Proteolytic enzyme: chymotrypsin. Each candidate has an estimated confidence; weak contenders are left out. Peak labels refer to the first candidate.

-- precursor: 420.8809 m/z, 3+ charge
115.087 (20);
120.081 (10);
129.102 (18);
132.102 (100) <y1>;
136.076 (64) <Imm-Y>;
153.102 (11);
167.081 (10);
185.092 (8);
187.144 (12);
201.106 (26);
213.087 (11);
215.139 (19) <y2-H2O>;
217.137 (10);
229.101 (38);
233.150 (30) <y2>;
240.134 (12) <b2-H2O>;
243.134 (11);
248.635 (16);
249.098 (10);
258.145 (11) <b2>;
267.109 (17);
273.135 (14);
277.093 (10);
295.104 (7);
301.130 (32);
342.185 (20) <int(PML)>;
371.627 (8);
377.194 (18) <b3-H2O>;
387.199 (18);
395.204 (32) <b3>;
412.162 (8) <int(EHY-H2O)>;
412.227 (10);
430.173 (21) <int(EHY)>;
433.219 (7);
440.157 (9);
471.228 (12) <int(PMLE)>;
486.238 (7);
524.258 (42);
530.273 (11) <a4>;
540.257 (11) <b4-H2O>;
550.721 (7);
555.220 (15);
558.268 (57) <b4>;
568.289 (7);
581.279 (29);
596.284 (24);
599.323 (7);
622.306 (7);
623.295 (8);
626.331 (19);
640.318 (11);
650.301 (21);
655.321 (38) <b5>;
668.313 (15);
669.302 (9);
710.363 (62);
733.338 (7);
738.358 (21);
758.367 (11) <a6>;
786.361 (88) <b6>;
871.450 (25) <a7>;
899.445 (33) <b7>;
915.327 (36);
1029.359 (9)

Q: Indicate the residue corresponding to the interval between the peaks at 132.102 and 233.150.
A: It works out to 101.048, which fits threonine (T) (residue mass 101.048).

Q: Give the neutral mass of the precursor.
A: 1259.621 Da, i.e. (m/z − 1.00728) × 3.

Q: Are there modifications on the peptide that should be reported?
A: No reportable modification.

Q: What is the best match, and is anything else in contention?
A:
1. KEHYPMLETL | 99%

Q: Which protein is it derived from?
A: 2-oxoisovalerate dehydrogenase subunit alpha, mitochondrial (bckd-1A, O45924), residues 418 to 427.